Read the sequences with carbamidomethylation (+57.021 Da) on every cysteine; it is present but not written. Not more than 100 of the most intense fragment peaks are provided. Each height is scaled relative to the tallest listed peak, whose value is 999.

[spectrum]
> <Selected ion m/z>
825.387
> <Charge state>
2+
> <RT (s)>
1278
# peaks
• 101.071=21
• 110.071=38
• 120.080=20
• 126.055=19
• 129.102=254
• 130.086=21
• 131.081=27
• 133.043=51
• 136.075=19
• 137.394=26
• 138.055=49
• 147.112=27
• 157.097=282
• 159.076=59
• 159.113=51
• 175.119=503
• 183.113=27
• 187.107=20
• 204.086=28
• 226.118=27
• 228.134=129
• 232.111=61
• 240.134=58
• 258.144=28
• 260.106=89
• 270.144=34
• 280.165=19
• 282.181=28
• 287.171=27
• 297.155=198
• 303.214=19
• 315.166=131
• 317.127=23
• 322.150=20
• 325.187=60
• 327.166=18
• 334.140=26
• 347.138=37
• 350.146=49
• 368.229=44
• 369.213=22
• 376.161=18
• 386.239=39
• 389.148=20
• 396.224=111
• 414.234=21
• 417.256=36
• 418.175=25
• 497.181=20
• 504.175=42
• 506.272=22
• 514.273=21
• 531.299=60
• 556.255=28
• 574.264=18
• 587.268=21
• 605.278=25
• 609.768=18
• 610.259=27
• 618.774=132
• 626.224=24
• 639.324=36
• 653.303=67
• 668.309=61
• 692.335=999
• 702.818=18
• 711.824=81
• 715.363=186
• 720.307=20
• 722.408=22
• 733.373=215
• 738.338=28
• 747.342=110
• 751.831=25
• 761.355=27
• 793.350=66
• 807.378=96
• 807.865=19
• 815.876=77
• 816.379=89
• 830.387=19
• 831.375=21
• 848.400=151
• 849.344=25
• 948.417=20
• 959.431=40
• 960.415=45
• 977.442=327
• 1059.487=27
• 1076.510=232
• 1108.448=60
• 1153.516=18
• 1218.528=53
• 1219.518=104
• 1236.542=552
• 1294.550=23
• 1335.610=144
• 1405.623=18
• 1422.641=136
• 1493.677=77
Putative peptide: GVASVCVEDW(+15.99)NNRK
Chance of being right: 0.90
Mods: oxidation on W10; Theoretical neutral mass: 1648.7628 Da; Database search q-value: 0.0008; Protein: Immunoglobulin heavy constant mu (Ighm, P01872); Protein's organism: Mus musculus
Explained peaks:
a2: 129.102
y1-NH3: 130.086
internal AS-CO: 131.081
imm(C(cam)): 133.043
y1: 147.112
b2: 157.097
internal AS: 159.076
internal SV-CO: 159.113
internal SV: 187.107
b3: 228.134
internal VC-CO: 232.111
internal VAS-H2O: 240.134
internal VAS: 258.144
internal VC: 260.106
a4: 287.171
b4-H2O: 297.155
y2: 303.214
b4: 315.166
internal SVC: 347.138
a5: 386.239
internal CVE: 389.148
b5-H2O: 396.224
b5: 414.234
y3: 417.256
internal ASVC: 418.175
internal CVED: 504.175
y4-NH3: 514.273
y4: 531.299
b6-H2O: 556.255
b6: 574.264
internal W(+15.99)NNR: 587.268
y9-H2O²⁺: 609.768
y9-NH3²⁺: 610.259
y9²⁺: 618.774
y10²⁺: 668.309
y11-H2O²⁺: 702.818
y11²⁺: 711.824
y5: 733.373
y12-H2O²⁺: 738.338
y12²⁺: 747.342
precursor-H2O²⁺: 816.379
y6-H2O: 830.387
y6-NH3: 831.375
y6: 848.400
y7-H2O: 959.431
y7-NH3: 960.415
y7: 977.442
y8-NH3: 1059.487
y8: 1076.510
y9-H2O: 1218.528
y9-NH3: 1219.518
y9: 1236.542
y10: 1335.610
y11-NH3: 1405.623
y11: 1422.641
y12: 1493.677

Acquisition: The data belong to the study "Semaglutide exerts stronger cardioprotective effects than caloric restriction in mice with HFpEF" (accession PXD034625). The sample under study is from Mus musculus. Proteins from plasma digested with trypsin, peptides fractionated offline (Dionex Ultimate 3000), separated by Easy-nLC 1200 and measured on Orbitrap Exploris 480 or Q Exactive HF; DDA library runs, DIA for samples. The sample: material: blood plasma. Protein digestion was performed with trypsin. MS/MS fragmentation: HCD.